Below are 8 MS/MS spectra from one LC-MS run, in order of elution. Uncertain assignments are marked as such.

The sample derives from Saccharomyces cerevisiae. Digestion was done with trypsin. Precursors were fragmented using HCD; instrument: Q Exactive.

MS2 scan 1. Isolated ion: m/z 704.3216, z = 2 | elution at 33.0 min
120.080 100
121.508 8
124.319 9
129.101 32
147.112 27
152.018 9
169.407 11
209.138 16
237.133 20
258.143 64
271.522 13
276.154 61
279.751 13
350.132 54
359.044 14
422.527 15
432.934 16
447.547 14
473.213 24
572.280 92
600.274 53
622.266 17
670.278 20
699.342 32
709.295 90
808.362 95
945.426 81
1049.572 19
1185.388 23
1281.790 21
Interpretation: SDFLHVSSGSDEK
Confidence in the match: very high, 99%
Formula: C59H90N16O24
Explained intensity: 81%
Bonds covered: 7 of 12
Protein: Dolichyl-diphosphooligosaccharide--protein glycosyltransferase subunit 1 (OST1, P41543)
Protein positions: 346-358
Cleavage: one end was not made by the enzyme
Fragment matches: y1 = 147.112 | y2 = 276.154 | y6 = 622.266 | y7 = 709.295 | y8 = 808.362 | y9 = 945.426 | y9^2 = 473.213 | b3 = 350.132 | b5 = 600.274 | b6 = 699.342 | y1-H2O = 129.101 | y2-H2O = 258.143 | a5 = 572.280 | int. HV-CO = 209.138 | int. HV = 237.133 | imm(F) = 120.080

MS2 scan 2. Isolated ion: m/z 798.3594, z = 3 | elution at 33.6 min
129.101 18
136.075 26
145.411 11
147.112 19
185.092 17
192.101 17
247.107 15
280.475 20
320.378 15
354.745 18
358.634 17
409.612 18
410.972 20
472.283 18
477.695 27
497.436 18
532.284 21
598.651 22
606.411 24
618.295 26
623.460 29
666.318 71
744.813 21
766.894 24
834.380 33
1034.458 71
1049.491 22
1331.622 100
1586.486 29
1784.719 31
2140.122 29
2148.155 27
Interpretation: YTM(+15.99)STTSTTAPSLAEADDEKEK with an M+1 precursor
Confidence in the match: low, 60%
Fragment matches: y1 = 147.112 | y7 = 834.380 | y9 = 1034.458 | y12 = 1331.622 | y12^2 = 666.318 | y1-H2O = 129.101 | b2-H2O = 247.107 | imm(Y) = 136.075

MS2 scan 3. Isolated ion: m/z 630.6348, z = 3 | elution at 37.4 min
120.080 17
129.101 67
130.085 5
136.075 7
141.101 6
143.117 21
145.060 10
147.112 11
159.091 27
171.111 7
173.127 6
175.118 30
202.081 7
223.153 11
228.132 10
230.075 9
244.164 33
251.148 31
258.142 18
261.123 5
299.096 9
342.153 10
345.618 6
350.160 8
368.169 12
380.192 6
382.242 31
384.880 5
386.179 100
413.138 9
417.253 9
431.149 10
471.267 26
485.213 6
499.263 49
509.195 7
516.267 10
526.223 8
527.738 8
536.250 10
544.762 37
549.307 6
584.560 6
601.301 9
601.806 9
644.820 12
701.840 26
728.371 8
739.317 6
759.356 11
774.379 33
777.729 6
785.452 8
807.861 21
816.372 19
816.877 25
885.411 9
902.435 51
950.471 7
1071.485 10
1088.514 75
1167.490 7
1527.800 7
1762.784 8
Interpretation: SGLNDNSIWQNNENKR with an M+1 precursor
Confidence in the match: very high, 99%
Formula: C77H121N27O29
Explained intensity: 42%
Bonds covered: 11 of 15
Protein: Protein SPT23 (SPT23, P35210)
Protein positions: 226-241
Fragment matches: y1 = 175.118 | y3 = 417.253 | y6 = 774.379 | y7 = 902.435 | y8 = 1088.514 | y8^2 = 544.762 | y9^2 = 601.301 | y10^2 = 644.820 | y11^2 = 701.840 | y12^2 = 759.356 | y13^2 = 816.372 | b2 = 145.060 | b3 = 258.142 | y7-NH3 = 885.411 | y8-NH3 = 1071.485 | y8-NH3^2 = 536.250 | y13-NH3^2 = 807.861 | int. NDNS = 431.149 | imm(W) = 159.091 | y9^2 isotope = 601.806 | y13^2 isotope = 816.877

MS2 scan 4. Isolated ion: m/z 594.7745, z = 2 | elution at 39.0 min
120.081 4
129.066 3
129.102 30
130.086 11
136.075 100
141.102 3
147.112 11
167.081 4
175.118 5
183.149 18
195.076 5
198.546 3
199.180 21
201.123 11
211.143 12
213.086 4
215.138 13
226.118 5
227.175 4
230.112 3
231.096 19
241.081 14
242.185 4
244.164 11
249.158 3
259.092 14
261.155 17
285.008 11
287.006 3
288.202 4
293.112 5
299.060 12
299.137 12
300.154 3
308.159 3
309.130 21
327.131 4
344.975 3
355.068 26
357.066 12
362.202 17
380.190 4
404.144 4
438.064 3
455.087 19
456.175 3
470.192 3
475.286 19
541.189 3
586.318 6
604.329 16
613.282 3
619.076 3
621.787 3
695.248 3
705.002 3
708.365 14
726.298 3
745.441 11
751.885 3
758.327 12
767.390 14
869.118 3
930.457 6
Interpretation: EEYYELTNK
Confidence in the match: very high, 99%
Formula: C53H77N11O20
Explained intensity: 51%
Bonds covered: 7 of 8
Protein: Dolichyl-diphosphooligosaccharide--protein glycosyltransferase subunit 1 (OST1, P41543)
Protein positions: 252-260
Cleavage: one end was not made by the enzyme
Fragment matches: y1 = 147.112 | y2 = 261.155 | y3 = 362.202 | y4 = 475.286 | y5 = 604.329 | y6 = 767.390 | y7 = 930.457 | b2 = 259.092 | y1-H2O = 129.102 | y1-NH3 = 130.086 | y5-H2O = 586.318 | b2-H2O = 241.081 | b3-H2O = 404.144 | a2 = 231.096 | int. LT = 215.138 | int. EY = 293.112 | int. YY-CO = 299.137 | int. YY = 327.131 | int. EYY = 456.175 | imm(Y) = 136.075

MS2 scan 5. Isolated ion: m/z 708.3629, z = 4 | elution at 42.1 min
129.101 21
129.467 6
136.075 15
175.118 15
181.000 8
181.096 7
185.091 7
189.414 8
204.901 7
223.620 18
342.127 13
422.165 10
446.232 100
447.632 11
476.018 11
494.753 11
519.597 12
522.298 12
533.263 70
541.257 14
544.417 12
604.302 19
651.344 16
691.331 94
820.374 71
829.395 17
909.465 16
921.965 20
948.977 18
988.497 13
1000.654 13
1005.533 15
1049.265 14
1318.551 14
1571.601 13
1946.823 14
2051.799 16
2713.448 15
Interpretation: KQTATSIGNSPVTAKPEDAIESASPSSR with an M+1 precursor
Confidence in the match: high, 90%
Formula: C117H197N35O46
Explained intensity: 57%
Bonds covered: 8 of 27
Fragment matches: y1 = 175.118 | y4 = 446.232 | y4^2 = 223.620 | y5 = 533.263 | y6 = 604.302 | y7 = 691.331 | y8 = 820.374 | b10 = 988.497 | b10^2 = 494.753 | b19^2 = 948.977 | int. SP = 185.091 | int. PED = 342.127

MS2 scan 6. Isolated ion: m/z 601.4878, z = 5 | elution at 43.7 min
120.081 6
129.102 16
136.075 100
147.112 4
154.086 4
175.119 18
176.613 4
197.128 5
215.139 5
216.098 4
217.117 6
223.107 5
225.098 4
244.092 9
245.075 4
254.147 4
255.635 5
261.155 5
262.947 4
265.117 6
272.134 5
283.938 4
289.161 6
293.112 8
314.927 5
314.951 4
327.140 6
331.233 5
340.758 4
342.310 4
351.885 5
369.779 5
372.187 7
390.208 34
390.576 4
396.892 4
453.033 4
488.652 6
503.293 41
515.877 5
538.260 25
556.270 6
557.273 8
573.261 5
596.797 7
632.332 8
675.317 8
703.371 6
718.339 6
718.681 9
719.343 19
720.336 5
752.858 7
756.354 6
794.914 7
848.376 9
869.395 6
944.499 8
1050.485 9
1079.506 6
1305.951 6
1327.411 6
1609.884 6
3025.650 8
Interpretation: KNEPSYELQNAHSGLFHSSNEELTNR with an M+2 precursor
Confidence in the match: moderate, 80%
Fragment matches: y1 = 175.119 | y2 = 289.161 | y3 = 390.208 | y4 = 503.293 | y5 = 632.332 | y19^3 = 718.681 | b3 = 372.187 | b5 = 556.270 | b7 = 848.376 | y2-NH3 = 272.134 | b5-H2O = 538.260 | int. LT-H2O = 197.128 | int. LT = 215.139 | int. TN = 216.098 | int. HS = 225.098 | int. NE = 244.092 | int. YE-CO = 265.117 | int. YE = 293.112 | int. PSYELQ = 718.339 | imm(F) = 120.081 | imm(Y) = 136.075 | b5 isotope = 557.273 | int. PSYELQ isotope = 719.343

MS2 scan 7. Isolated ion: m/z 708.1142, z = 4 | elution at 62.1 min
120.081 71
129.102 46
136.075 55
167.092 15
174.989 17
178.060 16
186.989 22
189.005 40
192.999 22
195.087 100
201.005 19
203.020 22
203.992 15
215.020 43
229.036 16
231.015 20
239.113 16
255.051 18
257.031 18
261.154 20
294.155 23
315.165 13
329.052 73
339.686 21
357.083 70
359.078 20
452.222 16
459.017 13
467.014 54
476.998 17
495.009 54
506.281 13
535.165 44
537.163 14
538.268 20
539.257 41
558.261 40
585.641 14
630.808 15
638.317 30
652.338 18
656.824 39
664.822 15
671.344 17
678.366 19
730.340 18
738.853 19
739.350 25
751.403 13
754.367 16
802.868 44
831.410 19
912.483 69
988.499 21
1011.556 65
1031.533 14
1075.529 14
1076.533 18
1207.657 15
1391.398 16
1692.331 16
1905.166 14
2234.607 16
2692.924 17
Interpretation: GHVIRDYFSPSSEELVVSSNHLLNK with an M+2 precursor
Confidence in the match: high, 90%
Formula: C125H195N35O40
Explained intensity: 37%
Bonds covered: 9 of 24
Protein: Dolichyl-diphosphooligosaccharide--protein glycosyltransferase subunit WBP1 (WBP1, P33767)
Protein positions: 137-161
Fragment matches: y2 = 261.154 | y8 = 912.483 | y9 = 1011.556 | y9^2 = 506.281 | b2 = 195.087 | b3 = 294.155 | b6 = 678.366 | b6^2 = 339.686 | b8 = 988.499 | b9 = 1075.529 | b9^2 = 538.268 | b14^2 = 802.868 | y1-H2O = 129.102 | b12-H2O^2 = 664.822 | a2 = 167.092 | int. SNHL = 452.222 | imm(F) = 120.081 | imm(Y) = 136.075 | b9 isotope = 1076.533

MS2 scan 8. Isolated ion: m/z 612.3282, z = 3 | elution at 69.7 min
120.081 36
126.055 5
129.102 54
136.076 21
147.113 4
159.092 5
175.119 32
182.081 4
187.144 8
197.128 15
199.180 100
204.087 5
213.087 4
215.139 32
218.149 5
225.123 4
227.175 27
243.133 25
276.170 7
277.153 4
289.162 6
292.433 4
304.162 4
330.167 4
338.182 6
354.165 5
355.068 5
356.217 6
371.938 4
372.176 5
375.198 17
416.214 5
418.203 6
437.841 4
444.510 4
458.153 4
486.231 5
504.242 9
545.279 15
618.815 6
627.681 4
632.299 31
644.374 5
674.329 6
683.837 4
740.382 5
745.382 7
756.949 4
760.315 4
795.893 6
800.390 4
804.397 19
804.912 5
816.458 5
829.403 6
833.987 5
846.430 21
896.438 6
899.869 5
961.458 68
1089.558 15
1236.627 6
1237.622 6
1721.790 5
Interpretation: LIELEFKDTLQEAER with an M+1 precursor
Confidence in the match: very high, 99%
Formula: C81H132N20O28
Explained intensity: 72%
Bonds covered: 12 of 14
Protein: Translocation protein SEC66 (SEC66, P33754)
Protein positions: 140-154
Fragment matches: y1 = 175.119 | y2 = 304.162 | y3 = 375.198 | y4 = 504.242 | y5 = 632.299 | y6 = 745.382 | y7 = 846.430 | y8 = 961.458 | y9 = 1089.558 | y9^2 = 545.279 | y10 = 1236.627 | y10^2 = 618.815 | y13^2 = 804.397 | b2 = 227.175 | b3 = 356.217 | y4-H2O = 486.231 | y7-NH3 = 829.403 | y11-H2O^2 = 674.329 | y13-NH3^2 = 795.893 | a2 = 199.180 | int. TL-CO = 187.144 | int. TL-H2O = 197.128 | int. TL = 215.139 | int. IE-H2O = 225.123 | int. IE = 243.133 | int. FK = 276.170 | int. DTL = 330.167 | int. ELE-H2O = 354.165 | int. ELE = 372.176 | imm(F) = 120.081 | y10 isotope = 1237.622